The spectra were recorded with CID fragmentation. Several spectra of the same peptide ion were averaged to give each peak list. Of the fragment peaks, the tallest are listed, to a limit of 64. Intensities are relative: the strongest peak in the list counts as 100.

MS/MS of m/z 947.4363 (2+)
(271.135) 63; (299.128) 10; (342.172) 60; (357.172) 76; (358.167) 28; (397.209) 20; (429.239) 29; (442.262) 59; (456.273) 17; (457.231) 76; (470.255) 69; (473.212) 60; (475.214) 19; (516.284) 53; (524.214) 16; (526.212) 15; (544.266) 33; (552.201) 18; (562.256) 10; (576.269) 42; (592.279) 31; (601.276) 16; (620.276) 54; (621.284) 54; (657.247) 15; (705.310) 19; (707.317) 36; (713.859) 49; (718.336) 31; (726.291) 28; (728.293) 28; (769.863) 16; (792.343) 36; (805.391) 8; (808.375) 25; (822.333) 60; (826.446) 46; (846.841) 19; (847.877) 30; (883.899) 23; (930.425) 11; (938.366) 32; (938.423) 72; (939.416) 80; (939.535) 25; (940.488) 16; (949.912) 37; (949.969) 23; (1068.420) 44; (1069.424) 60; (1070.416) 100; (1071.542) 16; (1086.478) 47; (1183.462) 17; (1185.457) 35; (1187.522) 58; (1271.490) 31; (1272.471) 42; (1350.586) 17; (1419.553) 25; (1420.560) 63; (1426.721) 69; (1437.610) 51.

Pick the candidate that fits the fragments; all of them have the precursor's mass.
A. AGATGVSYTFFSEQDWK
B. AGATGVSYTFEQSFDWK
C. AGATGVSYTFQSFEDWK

Answer: A (AGATGVSYTFFSEQDWK).

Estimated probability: 0.99
Fragment ions: 358.167 is b5, 429.239 is a6, 457.231 is b6, 544.266 is b7, 576.269 is y4, 705.310 is y5, 707.317 is b8, 792.343 is y6, 808.375 is b9, 847.877 is y14++, 938.423 is precursor-H2O++, 939.416 is y7, 1086.478 is y8, 1187.522 is y9, 1350.586 is y10, 1437.610 is y11